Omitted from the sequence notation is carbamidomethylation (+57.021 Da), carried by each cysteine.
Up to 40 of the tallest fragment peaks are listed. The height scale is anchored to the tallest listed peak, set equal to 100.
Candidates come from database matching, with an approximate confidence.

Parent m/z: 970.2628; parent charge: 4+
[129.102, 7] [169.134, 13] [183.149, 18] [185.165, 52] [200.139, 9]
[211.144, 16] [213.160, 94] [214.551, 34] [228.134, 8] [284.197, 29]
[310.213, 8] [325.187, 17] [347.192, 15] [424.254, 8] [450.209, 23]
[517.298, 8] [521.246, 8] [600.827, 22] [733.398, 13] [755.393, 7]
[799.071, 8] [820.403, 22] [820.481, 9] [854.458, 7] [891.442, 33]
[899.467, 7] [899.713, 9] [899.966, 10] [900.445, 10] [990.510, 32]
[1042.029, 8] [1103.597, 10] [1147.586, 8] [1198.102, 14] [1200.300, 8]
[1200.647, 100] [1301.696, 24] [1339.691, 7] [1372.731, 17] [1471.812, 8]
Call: VLAPGASHPGEEEGARLPEGKPVQVATPIVASSEAVAEK
Certainty: 0.90
PTMs: none
Matched intensity: 85%
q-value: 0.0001
Taxon: Homo sapiens
Ion assignments:
[129.102, 7](y1-H2O) [169.134, 13](?) [183.149, 18](internal LP-CO) [185.165, 52](a2) [200.139, 9](internal VQ-CO)
[211.144, 16](internal LP) [213.160, 94](b2) [214.551, 34](?) [228.134, 8](internal VQ) [284.197, 29](b3)
[310.213, 8](internal PIV) [325.187, 17](internal PVQ) [347.192, 15](y3) [424.254, 8](internal PVQV) [450.209, 23](internal PGASH)
[517.298, 8](y5) [521.246, 8](?) [600.827, 22](y12²⁺) [733.398, 13](b8) [755.393, 7](?)
[799.071, 8](?) [820.403, 22](y8) [820.481, 9](?) [854.458, 7](?) [891.442, 33](y9)
[899.467, 7](y36⁴⁺) [899.713, 9](y36⁴⁺ M+1) [899.966, 10](y36⁴⁺ M+2) [900.445, 10](?) [990.510, 32](y10)
[1042.029, 8](b21²⁺) [1103.597, 10](y11) [1147.586, 8](y34³⁺) [1198.102, 14](?) [1200.300, 8](?)
[1200.647, 100](y12) [1301.696, 24](y13) [1339.691, 7](b27²⁺) [1372.731, 17](y14) [1471.812, 8](y15)

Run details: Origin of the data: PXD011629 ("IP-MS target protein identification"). Antibody cross-linked to CNBr-activated Sepharose 4B, pull-down from membrane or nuclear extracts; target band excised from Coomassie-stained SDS-PAGE, in-gel digested; LC-MS/MS on Q Exactive or LTQ Orbitrap Velos. Sample conditions: material: SDS-PAGE gel band of immunoprecipitate; treatment: immunoprecipitation with monoclonal antibody; extract: antibody pull-down, in-gel digest. Proteins were cut into peptides with trypsin. Fragmentation type: HCD.